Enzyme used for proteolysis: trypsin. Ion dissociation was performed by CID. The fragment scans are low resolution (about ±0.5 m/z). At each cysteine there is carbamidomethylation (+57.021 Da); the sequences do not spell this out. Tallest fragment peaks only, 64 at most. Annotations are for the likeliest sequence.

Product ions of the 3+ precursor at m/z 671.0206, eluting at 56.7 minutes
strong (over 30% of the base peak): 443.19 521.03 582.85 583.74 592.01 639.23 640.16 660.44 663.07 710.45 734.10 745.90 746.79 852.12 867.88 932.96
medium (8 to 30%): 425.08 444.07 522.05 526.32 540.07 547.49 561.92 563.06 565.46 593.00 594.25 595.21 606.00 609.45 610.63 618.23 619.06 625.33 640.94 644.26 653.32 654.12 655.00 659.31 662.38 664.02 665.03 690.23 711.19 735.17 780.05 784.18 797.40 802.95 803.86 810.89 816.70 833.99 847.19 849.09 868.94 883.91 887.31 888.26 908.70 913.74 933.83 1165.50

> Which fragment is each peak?
- 521.03: y4
- 526.32: b10^2
- 582.85: b11^2
- 592.01: y5
- 593.00: y5 isotope
- 639.23: b12^2
- 663.07: y6
- 664.02: y6 isotope
- 710.45: b14^2
- 734.10: y7
- 745.90: b15^2
- 847.19: y8
- 913.74: y17^2
- 932.96: b18^2

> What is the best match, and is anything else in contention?
AIASICHGQLILAAADCVK
Reliability: firm

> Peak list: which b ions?
b10, b11, b12, b14, b15 and b18.

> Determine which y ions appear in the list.
y4, y5, y6, y7, y8 and y17.

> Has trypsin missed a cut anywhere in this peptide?
Count: 0.

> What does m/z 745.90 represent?
m/z 745.90 is assigned as b15^2, that is, the first 15 residues (AIASICHGQLILAAA), charge 2+.